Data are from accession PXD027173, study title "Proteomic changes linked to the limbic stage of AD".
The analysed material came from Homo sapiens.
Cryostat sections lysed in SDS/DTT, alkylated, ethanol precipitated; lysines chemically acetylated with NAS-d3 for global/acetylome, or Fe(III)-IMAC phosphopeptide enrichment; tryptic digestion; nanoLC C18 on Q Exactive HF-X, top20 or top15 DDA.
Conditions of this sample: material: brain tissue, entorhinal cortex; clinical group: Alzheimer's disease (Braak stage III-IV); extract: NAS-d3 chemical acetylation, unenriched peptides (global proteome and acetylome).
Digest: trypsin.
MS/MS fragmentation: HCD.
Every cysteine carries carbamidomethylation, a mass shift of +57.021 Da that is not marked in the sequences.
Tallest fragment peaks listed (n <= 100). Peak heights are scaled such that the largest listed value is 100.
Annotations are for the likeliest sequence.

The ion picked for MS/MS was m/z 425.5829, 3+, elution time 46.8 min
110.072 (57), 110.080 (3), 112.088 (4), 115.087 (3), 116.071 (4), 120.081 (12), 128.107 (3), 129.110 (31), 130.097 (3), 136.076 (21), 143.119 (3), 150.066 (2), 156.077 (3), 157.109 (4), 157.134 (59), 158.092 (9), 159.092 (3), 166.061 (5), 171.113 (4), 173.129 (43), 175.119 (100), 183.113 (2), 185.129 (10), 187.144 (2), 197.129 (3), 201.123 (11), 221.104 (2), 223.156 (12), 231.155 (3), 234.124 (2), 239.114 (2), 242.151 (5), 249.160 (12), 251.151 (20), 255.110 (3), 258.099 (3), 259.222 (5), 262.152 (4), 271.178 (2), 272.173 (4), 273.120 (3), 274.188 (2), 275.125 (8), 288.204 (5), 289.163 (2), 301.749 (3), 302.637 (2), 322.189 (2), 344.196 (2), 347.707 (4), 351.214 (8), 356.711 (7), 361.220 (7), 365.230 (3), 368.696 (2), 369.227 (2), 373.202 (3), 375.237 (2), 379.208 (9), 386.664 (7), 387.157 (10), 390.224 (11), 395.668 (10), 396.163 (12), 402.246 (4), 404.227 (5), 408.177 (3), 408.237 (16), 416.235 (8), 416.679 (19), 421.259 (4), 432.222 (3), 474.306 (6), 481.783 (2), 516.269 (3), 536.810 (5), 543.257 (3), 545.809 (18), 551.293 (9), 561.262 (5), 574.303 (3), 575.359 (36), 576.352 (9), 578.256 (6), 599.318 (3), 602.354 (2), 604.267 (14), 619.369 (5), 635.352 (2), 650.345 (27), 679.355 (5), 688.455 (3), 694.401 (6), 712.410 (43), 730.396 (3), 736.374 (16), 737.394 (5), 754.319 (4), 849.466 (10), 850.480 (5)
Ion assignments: 175.12 y1, 274.19 y2, 361.22 y3, 474.31 y4, 575.36 y5, 712.41 y6, 356.71 y6++, 849.47 y7, 481.78 y8++, 545.81 y10++, 602.35 y11++, 185.13 b2, 242.15 b3, 157.11 y1-H2O, 158.09 y1-NH3, 344.20 y3-NH3, 694.40 y6-H2O, 347.71 y6-H2O++, 416.24 y7-H2O++, 536.81 y10-H2O++, 157.13 a2, 143.12 int. LG-CO, 171.11 int. LG, 173.13 int. IS-CO, 183.11 int. IS-H2O, 201.12 int. IS, 221.10 int. HT-H2O, 223.16 int. IH-CO, 239.11 int. HT, 251.15 int. IH, 275.13 int. HH, 322.19 int. AIH, 379.21 int. GAIH, 110.07 immonium H, 112.09 immonium R-NH3
Proposed peptide: ALGAIHHTISVR
Conf.: 0.99
Runners-up: n/a
Modifications: none; Molecular formula: C56H95N19O15; Monoisotopic mass: 1273.7255 Da; Precursor error: +1.1 ppm; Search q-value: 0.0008; Source protein: Neuronal cell adhesion molecule (NRCAM, Q92823); Residues: 345-356; Species: Homo sapiens; Cleavage: one end was not made by the enzyme; Stretches of unproven order: none